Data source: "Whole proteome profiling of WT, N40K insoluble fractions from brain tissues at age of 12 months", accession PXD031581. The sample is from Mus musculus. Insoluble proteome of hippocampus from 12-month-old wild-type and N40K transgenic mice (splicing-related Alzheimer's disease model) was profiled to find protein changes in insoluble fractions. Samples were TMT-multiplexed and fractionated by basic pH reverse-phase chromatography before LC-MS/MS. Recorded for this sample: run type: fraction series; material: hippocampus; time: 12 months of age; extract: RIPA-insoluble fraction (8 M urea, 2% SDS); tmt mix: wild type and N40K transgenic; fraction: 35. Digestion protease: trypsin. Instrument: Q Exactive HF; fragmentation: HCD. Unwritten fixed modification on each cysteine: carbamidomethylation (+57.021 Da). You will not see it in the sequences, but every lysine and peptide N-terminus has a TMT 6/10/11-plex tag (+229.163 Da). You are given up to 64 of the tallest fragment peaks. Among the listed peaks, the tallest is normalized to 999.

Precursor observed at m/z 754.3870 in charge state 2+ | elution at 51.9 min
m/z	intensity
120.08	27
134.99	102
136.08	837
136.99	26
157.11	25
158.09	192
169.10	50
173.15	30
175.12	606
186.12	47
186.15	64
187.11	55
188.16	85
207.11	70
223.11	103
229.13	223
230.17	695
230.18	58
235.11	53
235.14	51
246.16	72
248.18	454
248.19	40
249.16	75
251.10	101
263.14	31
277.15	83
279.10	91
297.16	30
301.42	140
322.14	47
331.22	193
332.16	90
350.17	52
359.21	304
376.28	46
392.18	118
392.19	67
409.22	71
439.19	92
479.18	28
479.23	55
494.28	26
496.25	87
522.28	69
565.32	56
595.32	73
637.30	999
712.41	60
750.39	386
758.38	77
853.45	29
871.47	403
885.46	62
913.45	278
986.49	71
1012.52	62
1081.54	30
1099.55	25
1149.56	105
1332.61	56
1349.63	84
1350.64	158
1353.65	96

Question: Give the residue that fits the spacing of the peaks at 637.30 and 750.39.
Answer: Delta = 113.09; match: leucine or isoleucine (L/I) (residue mass 113.08).

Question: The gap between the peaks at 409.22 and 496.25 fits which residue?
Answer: A residue mass of 87.03, that of serine (S), matches the observed gap of 87.03.

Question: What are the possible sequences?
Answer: EYDIYVSYAR
Assignment confidence: 99%

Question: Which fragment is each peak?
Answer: immonium Y at 136.08 | y1-H2O at 157.11 | y1-NH3 at 158.09 | VS-H2O internal at 169.10 | y1 at 175.12 | VS internal at 187.11 | YA-CO internal at 207.11 | SY-CO internal at 223.11 | y2-NH3 at 229.13 | tag ion at 230.17 | YA internal at 235.11 | YV-CO internal at 235.14 | y2 at 246.16 | IY-CO internal at 249.16 | SY internal at 251.10 | YV internal at 263.14 | IY internal at 277.15 | YD internal at 279.10 | SYA internal at 322.14 | a1 at 331.22 | YVS-H2O internal at 332.16 | YVS internal at 350.17 | b1 at 359.21 | YDI internal at 392.18 | y3-NH3 at 392.19 | y3 at 409.22 | y4-NH3 at 479.23 | a2 at 494.28 | y4 at 496.25 | b2 at 522.28 | y5 at 595.32 | b3 at 637.30 | b4 at 750.39 | y6 at 758.38 | y7-H2O at 853.45 | y7 at 871.47 | a5 at 885.46 | b5 at 913.45 | y8 at 986.49 | b6 at 1012.52 | b7-H2O at 1081.54 | b7 at 1099.55 | y9 at 1149.56